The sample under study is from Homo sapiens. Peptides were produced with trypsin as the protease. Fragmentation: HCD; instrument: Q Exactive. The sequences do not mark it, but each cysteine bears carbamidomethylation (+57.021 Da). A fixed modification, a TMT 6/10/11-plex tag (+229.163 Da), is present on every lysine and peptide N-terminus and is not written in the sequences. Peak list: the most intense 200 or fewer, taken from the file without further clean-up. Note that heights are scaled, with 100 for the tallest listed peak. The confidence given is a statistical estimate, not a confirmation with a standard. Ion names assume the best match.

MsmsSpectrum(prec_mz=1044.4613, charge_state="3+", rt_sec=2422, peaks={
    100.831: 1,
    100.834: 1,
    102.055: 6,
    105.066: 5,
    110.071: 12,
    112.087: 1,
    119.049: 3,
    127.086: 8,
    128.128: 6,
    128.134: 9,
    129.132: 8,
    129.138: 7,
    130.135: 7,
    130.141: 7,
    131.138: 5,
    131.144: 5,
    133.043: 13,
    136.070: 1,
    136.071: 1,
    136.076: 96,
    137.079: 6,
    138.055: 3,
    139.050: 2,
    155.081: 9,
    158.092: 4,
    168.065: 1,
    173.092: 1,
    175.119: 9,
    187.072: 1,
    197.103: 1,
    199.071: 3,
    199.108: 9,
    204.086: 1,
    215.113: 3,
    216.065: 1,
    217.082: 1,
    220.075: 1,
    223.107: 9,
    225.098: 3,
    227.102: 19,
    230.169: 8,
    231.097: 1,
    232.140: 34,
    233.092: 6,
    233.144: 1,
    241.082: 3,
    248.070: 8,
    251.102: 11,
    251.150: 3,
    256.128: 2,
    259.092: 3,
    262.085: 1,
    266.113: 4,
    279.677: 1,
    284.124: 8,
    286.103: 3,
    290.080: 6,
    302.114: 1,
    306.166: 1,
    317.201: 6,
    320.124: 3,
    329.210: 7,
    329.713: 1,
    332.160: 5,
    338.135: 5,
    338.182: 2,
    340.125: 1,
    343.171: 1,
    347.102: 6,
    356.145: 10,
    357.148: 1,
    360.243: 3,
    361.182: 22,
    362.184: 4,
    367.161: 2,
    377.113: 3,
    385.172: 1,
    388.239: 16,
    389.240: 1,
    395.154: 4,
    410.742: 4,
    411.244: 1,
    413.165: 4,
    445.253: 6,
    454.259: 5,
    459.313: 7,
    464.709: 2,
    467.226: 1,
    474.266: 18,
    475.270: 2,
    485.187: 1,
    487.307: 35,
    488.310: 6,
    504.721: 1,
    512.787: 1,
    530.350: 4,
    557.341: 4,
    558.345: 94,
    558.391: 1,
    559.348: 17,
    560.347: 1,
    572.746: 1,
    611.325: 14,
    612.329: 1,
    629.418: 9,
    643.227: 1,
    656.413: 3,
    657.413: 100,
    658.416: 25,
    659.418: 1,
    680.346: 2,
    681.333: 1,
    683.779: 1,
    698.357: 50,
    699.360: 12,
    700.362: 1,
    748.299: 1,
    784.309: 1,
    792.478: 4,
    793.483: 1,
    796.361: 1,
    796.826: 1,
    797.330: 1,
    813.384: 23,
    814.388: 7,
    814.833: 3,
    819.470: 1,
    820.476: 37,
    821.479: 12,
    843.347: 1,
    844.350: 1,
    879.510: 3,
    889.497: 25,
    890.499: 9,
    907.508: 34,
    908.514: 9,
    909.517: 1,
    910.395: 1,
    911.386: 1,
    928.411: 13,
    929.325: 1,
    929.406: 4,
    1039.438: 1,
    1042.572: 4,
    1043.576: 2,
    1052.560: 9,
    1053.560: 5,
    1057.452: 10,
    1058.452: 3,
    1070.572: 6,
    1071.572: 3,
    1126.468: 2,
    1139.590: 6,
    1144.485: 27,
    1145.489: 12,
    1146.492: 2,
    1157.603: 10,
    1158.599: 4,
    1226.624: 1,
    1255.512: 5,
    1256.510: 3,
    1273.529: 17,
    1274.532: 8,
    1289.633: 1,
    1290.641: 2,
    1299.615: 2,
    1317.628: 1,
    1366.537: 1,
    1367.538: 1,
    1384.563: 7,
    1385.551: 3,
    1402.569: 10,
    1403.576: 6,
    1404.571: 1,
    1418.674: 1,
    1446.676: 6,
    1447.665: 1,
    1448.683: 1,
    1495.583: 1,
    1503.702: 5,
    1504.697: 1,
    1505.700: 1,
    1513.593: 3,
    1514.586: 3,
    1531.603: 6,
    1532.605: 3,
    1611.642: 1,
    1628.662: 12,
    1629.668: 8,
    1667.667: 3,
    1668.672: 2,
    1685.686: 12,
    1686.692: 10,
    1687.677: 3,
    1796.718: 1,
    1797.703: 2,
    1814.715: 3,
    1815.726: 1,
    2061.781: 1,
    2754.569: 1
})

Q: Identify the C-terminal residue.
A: R, that is, arginine.

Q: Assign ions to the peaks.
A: 102.055 [imm. E], 110.071 [imm. H], 112.087 [imm. R-17], 127.086 [GP-28 internal], 128.128 [reporter ion], 128.134 [reporter ion], 129.132 [reporter ion], 129.138 [reporter ion], 130.135 [reporter ion], 130.141 [reporter ion], 131.138 [reporter ion], 131.144 [reporter ion], 133.043 [imm. C(cam)], 136.076 [imm. Y], 137.079 [imm. Y isotope], 155.081 [GP internal], 158.092 [y1-17], 175.119 [y1], 187.072 [EG internal], 197.103 [SH-28 internal], 199.071 [ES-18 internal], 199.108 [PE-28 internal], 215.113 [y2-17], 217.082 [ES internal], 220.075 [SC-28 internal], 223.107 [YS-28 internal], 225.098 [SH internal], 227.102 [PE internal], 230.169 [tag ion], 231.097 [EE-28 internal], 232.140 [y2], 233.092 [YS-18 internal], 233.144 [y2 isotope], 241.082 [EE-18 internal], 248.070 [SC internal], 251.102 [YS internal], 251.150 [HL internal], 259.092 [EE internal], 262.085 [CE-28 internal], 266.113 [EGP-18 internal], 284.124 [EGP internal], 290.080 [CE internal], 306.166 [y5^2+], 317.201 [b1], 320.124 [SYS-18 internal], 338.135 [SYS internal], 338.182 [SHL internal], 340.125 [DSH internal], 343.171 [y3-18], 347.102 [CEG internal], 356.145 [PEE internal], 357.148 [PEE internal isotope], 360.243 [a2], 361.182 [y3], 362.184 [y3 isotope], 377.113 [SCE internal], 388.239 [b2], 389.240 [b2 isotope], 413.165 [EGPE internal], 459.313 [a3], 464.709 [y8^2+], 467.226 [SHLE internal], 474.266 [y4], 475.270 [y4 isotope], 485.187 [PEEE internal], 487.307 [b3], 488.310 [b3 isotope], 530.350 [a4], 558.345 [b4], 559.348 [b4 isotope], 560.347 [b4 2nd isotope], 572.746 [y10^2+], 611.325 [y5], 612.329 [y5 isotope], 629.418 [a5], 657.413 [b5], 658.416 [b5 isotope], 659.418 [b5 2nd isotope], 680.346 [y6-18], 681.333 [y6-17], 698.357 [y6], 699.360 [y6 isotope], 700.362 [y6 2nd isotope], 792.478 [a6], 793.483 [a6 isotope], 796.361 [y7-17], 813.384 [y7], 814.388 [y7 isotope], 814.833 [y14^2+], 820.476 [b6], 821.479 [b6 isotope], 843.347 [y15^2+], 879.510 [a7], 889.497 [b7-18], 890.499 [b7-18 isotope], 907.508 [b7], 908.514 [b7 isotope], 909.517 [b7 2nd isotope], 910.395 [y8-18], 911.386 [y8-17], 928.411 [y8], 929.406 [y8 isotope], 1039.438 [y9-18], 1042.572 [a8], 1043.576 [a8 isotope], 1052.560 [b8-18], 1053.560 [b8-18 isotope], 1057.452 [y9], 1058.452 [y9 isotope], 1070.572 [b8], 1071.572 [b8 isotope], 1126.468 [y10-18], 1139.590 [b9-18], 1144.485 [y10], 1145.489 [y10 isotope], 1146.492 [y10 2nd isotope], 1157.603 [b9], 1158.599 [b9 isotope], 1255.512 [y11-18], 1256.510 [y11-18 isotope], 1273.529 [y11], 1274.532 [y11 isotope], 1289.633 [a10], 1299.615 [b10-18], 1317.628 [b10], 1384.563 [y12-18], 1402.569 [y12], 1403.576 [y12 isotope], 1404.571 [y12 2nd isotope], 1418.674 [a11], 1446.676 [b11], 1503.702 [b12], 1504.697 [b12 isotope], 1505.700 [b12 2nd isotope], 1513.593 [y13-18], 1514.586 [y13-18 isotope], 1531.603 [y13], 1532.605 [y13 isotope], 1611.642 [y14-17], 1628.662 [y14], 1629.668 [y14 isotope], 1667.667 [y15-18], 1668.672 [y15-18 isotope], 1685.686 [y15], 1686.692 [y15 isotope], 1796.718 [y16-18], 1797.703 [y16-17], 1814.715 [y16], 1815.726 [y16 isotope], 2061.781 [y18]

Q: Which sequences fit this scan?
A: SAVAVYSYSCEGPEEESEDDSHLEGR (almost certain)